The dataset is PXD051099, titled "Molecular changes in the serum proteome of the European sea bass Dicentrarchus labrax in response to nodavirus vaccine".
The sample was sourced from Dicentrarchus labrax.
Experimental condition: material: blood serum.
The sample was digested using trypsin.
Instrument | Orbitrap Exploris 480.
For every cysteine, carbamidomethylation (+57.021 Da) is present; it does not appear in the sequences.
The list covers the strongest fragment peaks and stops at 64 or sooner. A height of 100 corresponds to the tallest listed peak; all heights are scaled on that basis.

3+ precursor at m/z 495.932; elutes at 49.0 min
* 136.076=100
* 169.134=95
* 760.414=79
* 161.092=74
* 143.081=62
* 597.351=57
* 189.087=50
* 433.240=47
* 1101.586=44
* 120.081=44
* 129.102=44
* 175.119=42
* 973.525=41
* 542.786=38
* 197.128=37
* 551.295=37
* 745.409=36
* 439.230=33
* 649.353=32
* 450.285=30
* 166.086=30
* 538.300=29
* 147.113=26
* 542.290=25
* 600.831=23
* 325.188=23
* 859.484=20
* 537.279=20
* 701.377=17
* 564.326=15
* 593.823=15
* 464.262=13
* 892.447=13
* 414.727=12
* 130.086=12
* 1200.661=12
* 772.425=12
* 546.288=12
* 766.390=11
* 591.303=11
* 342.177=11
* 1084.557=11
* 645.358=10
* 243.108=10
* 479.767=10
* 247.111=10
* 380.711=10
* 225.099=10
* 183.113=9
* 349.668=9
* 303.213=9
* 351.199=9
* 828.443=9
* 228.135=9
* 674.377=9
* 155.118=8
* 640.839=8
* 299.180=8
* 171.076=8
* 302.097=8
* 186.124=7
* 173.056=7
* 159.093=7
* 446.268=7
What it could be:
  STPVQNVYFFKR [0.99]
PTMs: none; Elemental formula: C70H104N18O18; Monoisotopic mass: 1484.7776 Da; Matched intensity: 68%; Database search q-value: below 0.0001; Source protein: Vitronectin b (vtnb, A0A8C4D8N5); Residues: 390-401; Precursor neutral mass: 1484.774 Da
Matched peaks:
120.081  immonium F
136.076  immonium Y
161.092  a2
169.134  int. PV-CO
171.076  b2-H2O
175.119  y1
189.087  b2
197.128  int. PV
228.135  int. VQ
243.108  int. QN
299.180  y4++
303.213  y2
325.188  int. PVQ
342.177  int. VQN
380.711  y5++
433.240  y10+++
439.230  int. PVQN
450.285  y3
538.300  int. PVQNV
542.786  y8-NH3++
551.295  y8++
597.351  y4
600.831  y9++
640.839  y10-NH3++
649.353  y10++
760.414  y5
859.484  y6
973.525  y7
1084.557  y8-NH3
1101.586  y8
1200.661  y9